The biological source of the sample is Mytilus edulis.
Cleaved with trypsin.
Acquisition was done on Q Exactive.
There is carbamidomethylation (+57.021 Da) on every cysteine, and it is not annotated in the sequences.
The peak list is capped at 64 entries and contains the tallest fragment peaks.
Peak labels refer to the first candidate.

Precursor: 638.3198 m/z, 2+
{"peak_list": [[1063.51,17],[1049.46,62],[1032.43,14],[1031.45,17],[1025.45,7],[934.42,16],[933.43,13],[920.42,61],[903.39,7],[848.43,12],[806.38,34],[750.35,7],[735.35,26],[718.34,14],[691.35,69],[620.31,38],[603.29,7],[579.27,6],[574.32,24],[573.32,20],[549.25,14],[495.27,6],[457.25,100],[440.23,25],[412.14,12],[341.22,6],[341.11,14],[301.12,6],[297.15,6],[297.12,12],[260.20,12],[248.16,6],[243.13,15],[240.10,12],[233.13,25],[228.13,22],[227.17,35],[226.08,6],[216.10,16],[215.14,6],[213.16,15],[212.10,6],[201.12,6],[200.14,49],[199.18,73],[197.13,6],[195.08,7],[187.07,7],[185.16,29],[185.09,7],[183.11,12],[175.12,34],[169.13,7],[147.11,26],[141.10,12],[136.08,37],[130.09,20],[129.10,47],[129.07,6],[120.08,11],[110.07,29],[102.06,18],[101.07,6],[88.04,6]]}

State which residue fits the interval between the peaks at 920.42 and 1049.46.
Peak-to-peak difference 129.04; matches glutamate (E), residue mass 129.04.

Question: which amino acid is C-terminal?
Arginine (R)

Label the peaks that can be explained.
175.12  y1
457.25  y4
620.31  y5
691.35  y6
806.38  y7
920.42  y8
1049.46  y9
227.17  b2
440.23  y4-NH3
603.29  y5-NH3
903.39  y8-NH3
1031.45  y9-H2O
1032.43  y9-NH3
199.18  a2
187.07  internal DA
212.10  internal PN
215.14  internal LE-CO
243.13  internal LE
301.12  internal NDA
88.04  immonium D
102.06  immonium E
136.08  immonium Y

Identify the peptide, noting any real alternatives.
LLENDAYPNAR
Reliability: high, 99%

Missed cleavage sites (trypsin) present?
No site was missed.

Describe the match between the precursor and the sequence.
The m/z calculates to 638.3200, so the error is -0.4 ppm.

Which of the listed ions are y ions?
y1, y4, y5, y6, y7, y8 and y9.

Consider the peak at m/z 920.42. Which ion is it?
The peak at m/z 920.42 comes from y8, that is, the last 8 residues (NDAYPNAR), charge 1+.